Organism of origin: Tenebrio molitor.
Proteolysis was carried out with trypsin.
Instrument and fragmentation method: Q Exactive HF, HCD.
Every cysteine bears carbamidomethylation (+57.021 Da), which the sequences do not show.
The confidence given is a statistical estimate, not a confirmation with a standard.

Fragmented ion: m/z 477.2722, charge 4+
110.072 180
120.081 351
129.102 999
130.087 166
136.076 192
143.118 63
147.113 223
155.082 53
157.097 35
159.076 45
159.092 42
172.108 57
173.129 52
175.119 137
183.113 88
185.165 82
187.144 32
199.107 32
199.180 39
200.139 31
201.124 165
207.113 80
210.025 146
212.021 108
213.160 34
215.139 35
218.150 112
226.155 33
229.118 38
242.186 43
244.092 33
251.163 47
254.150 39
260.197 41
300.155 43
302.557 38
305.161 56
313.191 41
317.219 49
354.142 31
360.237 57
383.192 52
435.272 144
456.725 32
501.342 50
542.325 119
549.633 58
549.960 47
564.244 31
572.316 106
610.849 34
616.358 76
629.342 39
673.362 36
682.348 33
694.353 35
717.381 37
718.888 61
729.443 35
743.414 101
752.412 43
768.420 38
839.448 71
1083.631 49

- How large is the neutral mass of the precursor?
  The neutral mass is 1905.060 Da, from (m/z − 1.00728) × 4.

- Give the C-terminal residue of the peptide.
  Lysine [K].

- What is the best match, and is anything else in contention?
  LKEVSEHPEKIDALVAK
Certainty: 0.99

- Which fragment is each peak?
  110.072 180 imm. H
120.081 351 n/a
129.102 999 y1-H2O
130.087 166 y1-NH3
136.076 192 n/a
143.118 63 n/a
147.113 223 y1
155.082 53 n/a
157.097 35 n/a
159.076 45 n/a
159.092 42 n/a
172.108 57 n/a
173.129 52 n/a
175.119 137 n/a
183.113 88 n/a
185.165 82 n/a
187.144 32 n/a
199.107 32 n/a
199.180 39 n/a
200.139 31 y2-H2O
201.124 165 y2-NH3
207.113 80 n/a
210.025 146 n/a
212.021 108 n/a
213.160 34 n/a
215.139 35 n/a
218.150 112 y2
226.155 33 n/a
229.118 38 n/a
242.186 43 b2
244.092 33 n/a
251.163 47 n/a
254.150 39 n/a
260.197 41 n/a
300.155 43 IDA internal
302.557 38 n/a
305.161 56 n/a
313.191 41 n/a
317.219 49 y3
354.142 31 SEH internal
360.237 57 n/a
383.192 52 n/a
435.272 144 n/a
456.725 32 n/a
501.342 50 y5
542.325 119 y10++
549.633 58 n/a
549.960 47 n/a
564.244 31 n/a
572.316 106 n/a
610.849 34 y11++
616.358 76 y6
629.342 39 n/a
673.362 36 n/a
682.348 33 n/a
694.353 35 b12-H2O++
717.381 37 n/a
718.888 61 y13++
729.443 35 y7
743.414 101 n/a
752.412 43 n/a
768.420 38 y14++
839.448 71 n/a
1083.631 49 y10

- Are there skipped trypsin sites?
  2 altogether: after K2 and K10.